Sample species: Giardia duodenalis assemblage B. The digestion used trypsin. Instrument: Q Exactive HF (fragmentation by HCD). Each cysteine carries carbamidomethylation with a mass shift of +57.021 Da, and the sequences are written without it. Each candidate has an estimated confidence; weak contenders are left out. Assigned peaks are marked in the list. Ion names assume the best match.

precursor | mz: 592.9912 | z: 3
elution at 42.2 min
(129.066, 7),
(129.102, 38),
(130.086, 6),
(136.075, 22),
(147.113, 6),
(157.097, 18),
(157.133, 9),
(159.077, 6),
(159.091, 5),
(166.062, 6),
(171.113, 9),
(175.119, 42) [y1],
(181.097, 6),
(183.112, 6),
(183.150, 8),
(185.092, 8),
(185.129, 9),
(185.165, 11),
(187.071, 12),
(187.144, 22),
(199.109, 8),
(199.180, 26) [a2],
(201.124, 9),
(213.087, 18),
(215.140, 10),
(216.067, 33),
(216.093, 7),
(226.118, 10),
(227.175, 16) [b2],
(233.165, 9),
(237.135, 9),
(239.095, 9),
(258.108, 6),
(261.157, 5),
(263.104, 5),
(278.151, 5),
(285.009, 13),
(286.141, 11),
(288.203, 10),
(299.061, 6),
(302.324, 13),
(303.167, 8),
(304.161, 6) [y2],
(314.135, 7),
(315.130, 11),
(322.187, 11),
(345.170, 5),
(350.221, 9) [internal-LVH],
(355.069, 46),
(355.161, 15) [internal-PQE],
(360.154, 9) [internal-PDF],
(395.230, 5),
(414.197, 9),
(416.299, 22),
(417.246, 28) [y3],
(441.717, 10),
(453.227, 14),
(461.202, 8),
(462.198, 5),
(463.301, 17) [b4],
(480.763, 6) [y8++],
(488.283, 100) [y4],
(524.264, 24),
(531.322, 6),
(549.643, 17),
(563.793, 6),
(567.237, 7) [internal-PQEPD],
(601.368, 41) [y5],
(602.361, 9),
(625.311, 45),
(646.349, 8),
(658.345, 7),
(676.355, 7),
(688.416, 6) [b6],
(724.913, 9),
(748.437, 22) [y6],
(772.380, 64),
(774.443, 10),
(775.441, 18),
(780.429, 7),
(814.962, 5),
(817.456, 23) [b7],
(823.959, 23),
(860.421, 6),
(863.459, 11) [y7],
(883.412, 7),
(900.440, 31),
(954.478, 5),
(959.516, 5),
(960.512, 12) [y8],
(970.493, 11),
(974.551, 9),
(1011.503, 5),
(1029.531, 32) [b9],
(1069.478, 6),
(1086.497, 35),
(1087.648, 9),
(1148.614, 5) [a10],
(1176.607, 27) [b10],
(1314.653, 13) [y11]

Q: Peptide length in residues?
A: It contains 15 residues.

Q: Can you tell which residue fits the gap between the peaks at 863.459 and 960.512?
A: The spacing of 97.053 matches proline (P), whose residue mass is 97.053.

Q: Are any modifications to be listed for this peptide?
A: No, none.

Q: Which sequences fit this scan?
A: LLVHPQEPDFIALER (confidence 0.99)
Likely interfering peptide: VGEQFTAMFR, 2+, precursor 593.29. Ions: b2 = 157.097, b3 = 286.141, y2 = 322.187, b4 = 414.197, y3 = 453.227, y4 = 524.264, y5 = 625.311, y6 = 772.380, y7 = 900.440, y9 = 1086.497